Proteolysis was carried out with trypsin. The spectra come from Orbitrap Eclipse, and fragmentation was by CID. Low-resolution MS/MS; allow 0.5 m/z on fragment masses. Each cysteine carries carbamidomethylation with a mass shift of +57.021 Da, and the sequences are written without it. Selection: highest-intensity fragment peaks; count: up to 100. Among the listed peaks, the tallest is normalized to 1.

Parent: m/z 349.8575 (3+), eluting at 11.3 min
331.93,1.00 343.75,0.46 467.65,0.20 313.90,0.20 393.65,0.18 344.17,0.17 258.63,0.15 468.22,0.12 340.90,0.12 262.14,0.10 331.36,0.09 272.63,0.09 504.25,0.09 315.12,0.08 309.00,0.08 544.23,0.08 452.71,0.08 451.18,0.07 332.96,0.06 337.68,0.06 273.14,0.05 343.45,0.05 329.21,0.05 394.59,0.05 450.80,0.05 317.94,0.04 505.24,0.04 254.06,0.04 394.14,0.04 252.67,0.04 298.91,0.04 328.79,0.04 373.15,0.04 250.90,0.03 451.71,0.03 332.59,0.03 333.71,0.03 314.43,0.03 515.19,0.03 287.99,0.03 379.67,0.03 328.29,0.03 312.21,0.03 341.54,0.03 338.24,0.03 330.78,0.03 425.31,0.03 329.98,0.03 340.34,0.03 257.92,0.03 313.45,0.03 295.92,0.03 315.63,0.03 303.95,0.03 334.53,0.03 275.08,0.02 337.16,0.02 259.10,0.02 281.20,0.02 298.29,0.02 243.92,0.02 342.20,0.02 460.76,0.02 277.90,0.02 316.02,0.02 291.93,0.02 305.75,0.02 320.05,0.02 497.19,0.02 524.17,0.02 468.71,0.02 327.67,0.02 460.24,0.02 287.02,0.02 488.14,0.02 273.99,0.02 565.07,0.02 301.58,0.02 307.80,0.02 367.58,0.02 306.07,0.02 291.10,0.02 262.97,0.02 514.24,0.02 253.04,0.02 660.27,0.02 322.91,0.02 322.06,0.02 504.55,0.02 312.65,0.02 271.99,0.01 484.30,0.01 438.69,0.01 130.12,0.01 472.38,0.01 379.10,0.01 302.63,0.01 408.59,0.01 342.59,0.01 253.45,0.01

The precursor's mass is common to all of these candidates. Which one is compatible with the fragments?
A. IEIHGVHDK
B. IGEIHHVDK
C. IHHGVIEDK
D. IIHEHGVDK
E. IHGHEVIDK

C
The b and y ions that match come to 5 for A, 6 for B, 13 for C, 8 for D and 9 for E.

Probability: 99%
Annotated peaks: 262.14 y2; 504.25 y4; 467.65 y8(2+); 544.23 b5; 272.63 b5(2+); 393.65 b7(2+); 343.75 parent-H2O(3+)